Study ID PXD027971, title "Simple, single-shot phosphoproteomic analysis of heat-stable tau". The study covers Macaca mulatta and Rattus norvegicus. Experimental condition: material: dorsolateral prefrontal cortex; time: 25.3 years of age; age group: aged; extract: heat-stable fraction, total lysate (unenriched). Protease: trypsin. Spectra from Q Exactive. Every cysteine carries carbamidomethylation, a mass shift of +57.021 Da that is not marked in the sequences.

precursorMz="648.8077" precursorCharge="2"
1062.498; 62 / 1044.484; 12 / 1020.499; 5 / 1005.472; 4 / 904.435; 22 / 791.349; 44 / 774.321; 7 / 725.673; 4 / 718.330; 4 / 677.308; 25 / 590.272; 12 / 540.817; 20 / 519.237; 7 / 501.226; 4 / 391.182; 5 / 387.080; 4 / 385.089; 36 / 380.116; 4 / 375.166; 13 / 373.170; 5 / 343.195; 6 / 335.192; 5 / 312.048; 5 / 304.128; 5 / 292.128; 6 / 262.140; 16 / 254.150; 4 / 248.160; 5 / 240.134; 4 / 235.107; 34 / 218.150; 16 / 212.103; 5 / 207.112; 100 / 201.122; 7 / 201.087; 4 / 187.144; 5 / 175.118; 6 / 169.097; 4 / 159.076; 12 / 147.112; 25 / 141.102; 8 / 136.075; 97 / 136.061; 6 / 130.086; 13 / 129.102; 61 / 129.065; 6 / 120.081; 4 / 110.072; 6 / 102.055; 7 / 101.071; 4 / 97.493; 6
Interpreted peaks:
- imm(Q), 101.07
- imm(E), 102.06
- y1-H2O, 129.10
- y1-NH3, 130.09
- imm(Y), 136.08
- y1, 147.11
- int GT, 159.08
- a2, 207.11
- b2, 235.11
- y2, 262.14
- b3, 292.13
- y3-H2O, 373.17
- b4-H2O, 375.17
- y3, 391.18
- y4-H2O, 501.23
- y4, 519.24
- y5, 590.27
- y6, 677.31
- y7-NH3, 774.32
- y7, 791.35
- y8, 904.44
- y9, 1005.47
- y10-H2O, 1044.48
- y10, 1062.50
ID: AYGTLNSAQEDK 99%
Modifications: none; Elemental formula: C54H85N15O22; Precursor error: +1.1 ppm; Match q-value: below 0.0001; Measured neutral mass: 1295.601 Da; Residues the ladder does not order: A1-Y2